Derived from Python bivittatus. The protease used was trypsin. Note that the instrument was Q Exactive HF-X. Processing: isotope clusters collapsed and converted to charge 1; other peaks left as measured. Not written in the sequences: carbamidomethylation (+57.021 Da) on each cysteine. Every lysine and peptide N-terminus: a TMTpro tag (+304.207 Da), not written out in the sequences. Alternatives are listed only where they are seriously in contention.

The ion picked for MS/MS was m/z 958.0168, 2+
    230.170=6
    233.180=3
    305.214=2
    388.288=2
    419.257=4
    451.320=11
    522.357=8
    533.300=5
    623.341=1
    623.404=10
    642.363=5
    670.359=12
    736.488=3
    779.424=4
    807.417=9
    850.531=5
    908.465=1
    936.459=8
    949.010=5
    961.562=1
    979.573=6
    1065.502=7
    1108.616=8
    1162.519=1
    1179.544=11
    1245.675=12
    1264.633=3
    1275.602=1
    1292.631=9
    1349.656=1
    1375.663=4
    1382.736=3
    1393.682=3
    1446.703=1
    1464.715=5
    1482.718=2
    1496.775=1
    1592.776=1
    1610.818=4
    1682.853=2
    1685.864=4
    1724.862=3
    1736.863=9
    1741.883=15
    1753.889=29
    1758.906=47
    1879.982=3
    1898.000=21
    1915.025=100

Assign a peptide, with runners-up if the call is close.
NNHHEENITAK, 0.99

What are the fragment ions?
305.214 cleaved tag
419.257 b1
451.320 y1
522.357 y2
533.300 b2
623.341 y8²⁺
623.404 y3
642.363 a3
670.359 b3
736.488 y4
779.424 a4
807.417 b4
850.531 y5
908.465 a5
936.459 b5
949.010 prec-H2O²⁺
961.562 y6-H2O
979.573 y6
1065.502 b6
1108.616 y7
1162.519 b7-NH3
1179.544 b7
1245.675 y8
1264.633 a8
1275.602 b8-NH3
1292.631 b8
1375.663 b9-H2O
1382.736 y9
1393.682 b9
1446.703 b10-H2O
1464.715 b10
1496.775 y10
1915.025 prec

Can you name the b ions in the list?
b1, b2, b3, b4, b5, b6, b7, b8, b9 and b10.

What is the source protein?
Spectrin alpha chain, non-erythrocytic 1 (SPTAN1, A0A9F2WB58), residues 1957 to 1967.

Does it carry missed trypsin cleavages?
None were missed.

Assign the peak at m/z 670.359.
m/z 670.359, ion b3, the first 3 residues (NNH), charge 1+.